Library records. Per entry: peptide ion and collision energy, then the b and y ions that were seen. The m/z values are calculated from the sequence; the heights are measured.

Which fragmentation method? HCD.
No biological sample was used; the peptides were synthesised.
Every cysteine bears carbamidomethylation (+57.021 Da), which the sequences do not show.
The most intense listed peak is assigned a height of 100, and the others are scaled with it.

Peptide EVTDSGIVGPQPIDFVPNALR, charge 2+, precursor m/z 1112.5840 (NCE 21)
175.119 (8) "y1"
229.118 (1) "b2"
288.203 (5) "y2"
330.166 (1) "b3"
359.240 (3) "y3"
445.193 (2) "b4"
473.283 (2) "y4"
532.225 (4) "b5"
570.336 (100) "y5"
589.246 (12) "b6"
669.404 (11) "y6"
683.878 (2) "y12++"
702.330 (47) "b7"
712.388 (5) "y13++"
761.922 (10) "y14++"
801.399 (61) "b8"
816.473 (7) "y7"
818.464 (2) "y15++"
846.975 (4) "y16++"
858.420 (22) "b9"
890.491 (4) "y17++"
931.500 (19) "y8"
948.005 (2) "y18++"
955.473 (1) "b10"
998.529 (5) "y19++"
1044.584 (1) "y9"
1083.532 (14) "b11"
1141.636 (26) "y10"
1180.584 (1) "b12"
1269.695 (1) "y11"
1293.668 (6) "b13"
1366.748 (29) "y12"
1408.695 (2) "b14"
1423.769 (82) "y13"
1522.838 (28) "y14"
1555.764 (2) "b15"
1635.922 (1) "y15"
1654.832 (14) "b16"
1692.943 (2) "y16"

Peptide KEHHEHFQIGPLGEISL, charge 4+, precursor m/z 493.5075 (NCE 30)
110.071 (2) "immonium H"
132.102 (43) "y1"
219.134 (61) "y2"
332.218 (2) "y3"
358.502 (5) "b8+++"
395.204 (2) "b3"
399.686 (2) "b6++"
415.204 (9) "b10+++"
447.555 (3) "b11+++"
473.220 (4) "b7++"
485.249 (1) "b12+++"
504.257 (5) "b13+++"
532.263 (2) "b4"
537.249 (25) "b8++"
547.271 (2) "b14+++"
593.791 (9) "b9++"
613.976 (6) "b16+++"
614.976 (1) "y16+++"
622.302 (54) "b10++"
661.305 (2) "b5"
670.828 (9) "b11++"
727.370 (27) "b12++"
755.881 (51) "b13++"
798.364 (3) "b6"
820.402 (100) "b14++"
876.944 (4) "b15++"
945.433 (2) "b7"
1073.491 (2) "b8"
1186.575 (4) "b9"
1243.597 (3) "b10"

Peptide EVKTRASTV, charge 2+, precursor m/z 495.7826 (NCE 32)
118.086 (9) "y1"
219.134 (14) "y2"
229.118 (7) "b2"
381.727 (38) "y7++"
431.261 (22) "y8++"
437.243 (40) "b8++"
533.304 (18) "y5"
634.352 (100) "y6"
762.447 (98) "y7"

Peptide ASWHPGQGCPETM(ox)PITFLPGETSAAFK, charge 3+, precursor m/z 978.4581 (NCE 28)
147.113 (1) "y1"
294.181 (12) "y2"
365.218 (2) "y3"
411.188 (1) "b8++"
436.255 (2) "y4"
454.230 (14) "y9++"
482.215 (7) "b4"
491.203 (1) "b9++"
510.772 (2) "y10++"
523.287 (2) "y5"
604.251 (3) "b11++"
624.335 (4) "y6"
636.289 (1) "b6"
654.775 (5) "b12++"
728.293 (15) "b13++"
739.898 (10) "y14++"
753.378 (2) "y7"
764.347 (3) "b7"
776.819 (3) "b14++"
810.399 (6) "y8"
813.416 (4) "y15++"
821.369 (2) "b8"
833.361 (6) "b15++"
883.885 (6) "b16++"
907.452 (100) "y9"
976.987 (3) "y18++"
981.400 (20) "b9"
1013.961 (4) "b18++"
1020.536 (15) "y10"
1078.452 (1) "b10"
1167.604 (17) "y11"
1207.495 (7) "b11"
1226.580 (1) "y23++"
1268.652 (31) "y12"
1308.543 (6) "b12"
1381.736 (3) "y13"
1455.578 (21) "b13"
1478.789 (21) "y14"
1625.824 (1) "y15"

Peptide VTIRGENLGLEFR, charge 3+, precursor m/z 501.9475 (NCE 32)
175.119 (11) "y1"
201.123 (11) "b2"
226.119 (1) "y3++"
235.658 (1) "b4++"
282.661 (3) "y4++"
311.171 (1) "y5++"
322.187 (44) "y2"
328.690 (1) "b6++"
367.713 (1) "y6++"
385.711 (5) "b7++"
424.735 (1) "y7++"
442.253 (2) "b8++"
451.230 (41) "y3"
470.309 (3) "b4"
470.764 (1) "b9++"
527.330 (1) "b5"
564.314 (28) "y4"
595.817 (4) "y10++"
621.336 (100) "y5"
652.359 (41) "y11++"
656.373 (12) "b6"
665.362 (1) "b12++"
702.883 (54) "y12++"
734.420 (6) "y6"
770.416 (63) "b7"
848.462 (2) "y7"
883.500 (3) "b8"
940.521 (10) "b9"
1034.526 (2) "y9"
1053.605 (1) "b10"

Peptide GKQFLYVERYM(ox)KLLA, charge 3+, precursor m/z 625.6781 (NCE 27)
186.124 (100) "b2"
203.139 (26) "y2"
314.182 (36) "b3"
316.223 (3) "y3"
444.318 (3) "y4"
455.763 (4) "y7++"
461.251 (12) "b4"
520.284 (5) "y8++"
561.309 (4) "b9++"
569.818 (14) "y9++"
574.335 (11) "b5"
642.840 (2) "b10++"
651.350 (40) "y10++"
707.892 (33) "y11++"
716.358 (7) "b11++"
737.398 (13) "b6"
780.406 (16) "b12++"
781.426 (81) "y12++"
836.466 (14) "b7"
836.948 (55) "b13++"
845.455 (92) "y13++"
910.518 (2) "y7"
1039.560 (3) "y8"
1138.629 (2) "y9"
1301.692 (3) "y10"
1414.776 (2) "y11"

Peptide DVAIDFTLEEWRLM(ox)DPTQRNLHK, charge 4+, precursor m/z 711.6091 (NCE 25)
147.113 (3) "y1"
215.103 (47) "b2"
286.140 (45) "b3"
399.224 (9) "b4"
497.283 (25) "y8++"
514.251 (1) "b5"
656.995 (3) "y15+++"
694.690 (4) "y16+++"
728.372 (15) "y17+++"
762.367 (1) "b7"
777.395 (21) "y18+++"
815.737 (85) "y19+++"
816.393 (86) "b20+++"
853.432 (51) "y20+++"
854.088 (52) "b21+++"
877.111 (100) "y21+++"
920.468 (2) "y14++"
984.989 (3) "y15++"
1041.531 (2) "y16++"
1092.055 (2) "y17++"
1165.589 (2) "y18++"

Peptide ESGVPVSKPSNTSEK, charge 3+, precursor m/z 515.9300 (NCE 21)
217.082 (1) "b2"
274.103 (1) "b3"
373.172 (2) "b4"
381.685 (1) "y7++"
445.733 (1) "y8++"
489.249 (3) "y9++"
538.783 (1) "y10++"
569.293 (1) "b6"
587.309 (100) "y11++"
636.843 (1) "y12++"
665.354 (4) "y13++"
708.870 (1) "y14++"
762.363 (2) "y7"
890.458 (1) "y8"
977.490 (1) "y9"

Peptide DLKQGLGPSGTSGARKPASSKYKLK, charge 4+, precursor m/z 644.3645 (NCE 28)
130.102 (4) "y3+++"
147.113 (23) "y1"
229.118 (17) "b2"
260.197 (9) "y2"
357.213 (13) "b3"
427.261 (10) "y7++"
485.272 (30) "b4"
507.635 (10) "y14+++"
511.306 (7) "y9++"
551.355 (12) "y4"
560.325 (7) "y16+++"
621.686 (90) "y18+++"
640.694 (100) "y19+++"
655.377 (22) "b6"
678.388 (20) "y20+++"
688.922 (7) "y12++"
697.395 (66) "y21+++"
712.399 (21) "b7"
717.433 (35) "y13++"
740.082 (63) "y22+++"
760.949 (59) "y14++"
782.780 (61) "y23+++"
810.115 (7) "b24+++"
811.473 (35) "y15++"
839.984 (63) "y16++"
883.500 (60) "y17++"
896.484 (8) "b9"
932.026 (25) "y18++"
960.537 (34) "y19++"

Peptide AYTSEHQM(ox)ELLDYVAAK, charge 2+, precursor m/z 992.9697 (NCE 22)
218.150 (30) "y2"
289.187 (84) "y3"
551.319 (89) "y5"
666.346 (31) "y6"
689.289 (29) "b6"
717.358 (100) "y12++"
781.880 (17) "y13++"
799.346 (29) "b13++"
817.348 (18) "b7"
825.396 (97) "y14++"
848.880 (26) "b14++"
875.919 (72) "y15++"
884.398 (27) "b15++"
892.514 (21) "y8"
919.917 (74) "b16++"
1319.594 (20) "b11"
1433.709 (20) "y12"
1434.621 (28) "b12"